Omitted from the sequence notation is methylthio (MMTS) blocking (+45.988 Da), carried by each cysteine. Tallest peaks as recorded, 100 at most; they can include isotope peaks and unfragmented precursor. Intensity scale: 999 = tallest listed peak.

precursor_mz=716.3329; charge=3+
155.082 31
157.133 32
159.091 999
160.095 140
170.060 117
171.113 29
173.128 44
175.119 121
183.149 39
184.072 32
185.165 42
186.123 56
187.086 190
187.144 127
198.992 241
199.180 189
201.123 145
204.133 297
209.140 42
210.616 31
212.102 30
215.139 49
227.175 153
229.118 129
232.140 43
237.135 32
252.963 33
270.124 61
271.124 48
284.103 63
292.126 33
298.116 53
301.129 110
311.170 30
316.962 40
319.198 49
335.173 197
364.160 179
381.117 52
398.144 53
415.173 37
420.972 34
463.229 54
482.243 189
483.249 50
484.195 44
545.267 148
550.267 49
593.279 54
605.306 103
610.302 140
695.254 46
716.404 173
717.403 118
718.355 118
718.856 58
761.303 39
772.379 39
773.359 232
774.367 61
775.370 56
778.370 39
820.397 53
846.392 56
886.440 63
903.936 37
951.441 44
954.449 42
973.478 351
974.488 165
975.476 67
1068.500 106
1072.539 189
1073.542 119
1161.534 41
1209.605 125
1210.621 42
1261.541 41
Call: [Gln->pyro-Glu]-QWWNNPEHVSLYQFMGK - near certain, 99%
Modified residues: cyclisation to pyroglutamate on the N-terminus; Calculated monoisotopic mass: 2145.9731 Da; Mass error: +1.8 ppm; Backbone bonds with an ion: 12 of 16; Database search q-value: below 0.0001; Source protein: Methionine--tRNA ligase, cytoplasmic (MES1, P00958); Residues: 470-486; Observed mass: 2145.977 Da; Order not fixed by the main ion series: Q1-W2, P6-E7, G16-K17
Peak identities:
| m/z | ion |
|---|---|
| 159.091 | W immonium |
| 160.095 | W immonium+i |
| 173.128 | int(SL-CO) |
| 186.123 | y2-H2O |
| 201.123 | int(SL) |
| 204.133 | y2 |
| 209.140 | int(HV-CO) |
| 212.102 | int(NP) |
| 237.135 | int(HV) |
| 270.124 | a2 |
| 292.126 | int(YQ) |
| 298.116 | b2 |
| 301.129 | int(WN) |
| 335.173 | y3 |
| 364.160 | int(PEH) |
| 415.173 | int(WNN) |
| 463.229 | int(PEHV) |
| 482.243 | y4 |
| 483.249 | y4+i |
| 484.195 | b3 |
| 593.279 | y5-NH3 |
| 605.306 | y10^2 |
| 610.302 | y5 |
| 695.254 | b5-NH3 |
| 718.355 | y12^2 |
| 718.856 | y12^2+i |
| 773.359 | y6 |
| 774.367 | y6+i |
| 775.370 | y6+2i |
| 886.440 | y7 |
| 973.478 | y8 |
| 974.488 | y8+i |
| 1072.539 | y9 |
| 1073.542 | y9+i |
| 1209.605 | y10 |
| 1261.541 | b10 |

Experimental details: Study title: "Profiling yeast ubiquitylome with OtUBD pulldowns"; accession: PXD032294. Species of origin: Saccharomyces cerevisiae. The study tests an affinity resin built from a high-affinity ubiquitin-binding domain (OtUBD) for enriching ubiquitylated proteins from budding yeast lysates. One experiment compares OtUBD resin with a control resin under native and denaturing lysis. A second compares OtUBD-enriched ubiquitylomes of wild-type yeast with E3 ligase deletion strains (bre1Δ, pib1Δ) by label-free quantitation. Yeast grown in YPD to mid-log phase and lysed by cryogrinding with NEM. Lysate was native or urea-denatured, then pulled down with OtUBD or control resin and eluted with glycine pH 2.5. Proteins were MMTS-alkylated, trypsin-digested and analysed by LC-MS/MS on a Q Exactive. Recorded for this sample: material: whole cell lysate, affinity pulldown eluate; medium: YPD; time: mid-exponential phase. Peptides were generated by digestion with trypsin. Source instrument: Q Exactive.